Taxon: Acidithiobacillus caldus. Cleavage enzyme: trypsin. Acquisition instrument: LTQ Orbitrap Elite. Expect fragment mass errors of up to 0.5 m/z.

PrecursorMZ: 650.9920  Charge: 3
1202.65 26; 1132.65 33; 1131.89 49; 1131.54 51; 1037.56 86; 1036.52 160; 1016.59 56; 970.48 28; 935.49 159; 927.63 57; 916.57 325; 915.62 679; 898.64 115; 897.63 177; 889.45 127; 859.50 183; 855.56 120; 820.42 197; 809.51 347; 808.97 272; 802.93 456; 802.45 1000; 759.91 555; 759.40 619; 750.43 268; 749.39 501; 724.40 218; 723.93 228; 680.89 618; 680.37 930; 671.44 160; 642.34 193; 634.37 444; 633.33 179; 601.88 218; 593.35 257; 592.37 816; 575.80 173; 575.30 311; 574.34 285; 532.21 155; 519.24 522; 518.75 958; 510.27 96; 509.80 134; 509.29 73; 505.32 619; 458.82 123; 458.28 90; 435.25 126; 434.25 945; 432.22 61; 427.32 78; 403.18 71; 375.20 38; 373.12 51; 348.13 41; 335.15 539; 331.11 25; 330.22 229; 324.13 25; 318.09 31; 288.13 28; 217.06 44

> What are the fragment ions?
b3-H2O (330.22), y2 (335.15), b3 (348.13), y6++ (375.20), b4-H2O (427.32), y3 (434.25), y3 isotope (435.25), b8++ (458.28), y4 (505.32), y9-H2O++ (509.80), y9++ (518.75), b5-H2O (574.34), y10++ (575.30), b5 (592.37), b5 isotope (593.35), b11++ (601.88), y5 (634.37), b6-H2O or y12-H2O++ (671.44), y12++ (680.37), b13++ (723.93), y6 (749.39), y6 isotope (750.43), b14++ (759.40), y14++ or b7 (802.45), b15++ (808.97), y7 (820.42), b8-H2O (897.63), b8-H2O isotope (898.64), b8 (915.62), b8 isotope (916.57), y8 (935.49), b9 (1016.59), y9 (1036.52), y9 isotope (1037.56), b11 (1202.65)

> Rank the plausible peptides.
* FSLPFPLITDADEAVC[Carbamidomethyl]R 0.99

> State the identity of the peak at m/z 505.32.
It is y4 at m/z 505.32: the last 4 residues (AVCR), charge 1+.

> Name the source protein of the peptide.
thioredoxin-dependent peroxiredoxin (BAE27_13725, A0A1E7YJT0), residues 92 to 108 (shared; other genes: 1).

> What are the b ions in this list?
b3, b5, b8, b9, b11, b13, b14 and b15.

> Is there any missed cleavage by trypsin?
None were missed.